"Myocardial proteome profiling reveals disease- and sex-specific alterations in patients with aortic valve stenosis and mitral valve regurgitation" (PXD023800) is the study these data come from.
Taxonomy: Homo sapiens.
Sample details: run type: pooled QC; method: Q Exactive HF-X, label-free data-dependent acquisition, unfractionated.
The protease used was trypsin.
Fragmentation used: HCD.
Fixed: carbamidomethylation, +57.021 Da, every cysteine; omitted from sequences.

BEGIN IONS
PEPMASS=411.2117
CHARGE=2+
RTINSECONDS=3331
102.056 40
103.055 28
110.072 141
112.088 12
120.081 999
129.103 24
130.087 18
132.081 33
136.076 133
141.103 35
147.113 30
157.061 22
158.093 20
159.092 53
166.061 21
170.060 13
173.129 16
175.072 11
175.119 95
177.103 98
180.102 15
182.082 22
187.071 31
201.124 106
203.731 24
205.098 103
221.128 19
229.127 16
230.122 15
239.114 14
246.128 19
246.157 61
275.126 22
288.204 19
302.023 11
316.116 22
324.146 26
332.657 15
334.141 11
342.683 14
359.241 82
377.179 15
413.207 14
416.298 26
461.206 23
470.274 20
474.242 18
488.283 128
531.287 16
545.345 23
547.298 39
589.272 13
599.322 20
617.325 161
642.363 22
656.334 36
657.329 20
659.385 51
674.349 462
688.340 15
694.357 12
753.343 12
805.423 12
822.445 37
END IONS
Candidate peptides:
* FGEEIAR: 0.99
Calculated mass: 820.4079 Da; Precursor mass error: +1.1 ppm; Backbone bonds with an ion: 6 of 6; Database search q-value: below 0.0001; Species: Homo sapiens; Neutral mass: 820.409 Da; Order not fixed by the main ion series: none
Peaks accounted for: imm(E) = 102.056 | imm(R-NH3) = 112.088 | imm(F) = 120.081 | y1-NH3 = 158.093 | y1 = 175.119 | a2 = 177.103 | internal GE = 187.071 | b2 = 205.098 | y2-NH3 = 229.127 | y2 = 246.157 | internal GEE = 316.116 | b3 = 334.141 | y3 = 359.241 | y4-H2O = 470.274 | y4 = 488.283 | y5-H2O = 599.322 | y5 = 617.325 | y6-H2O = 656.334 | y6 = 674.349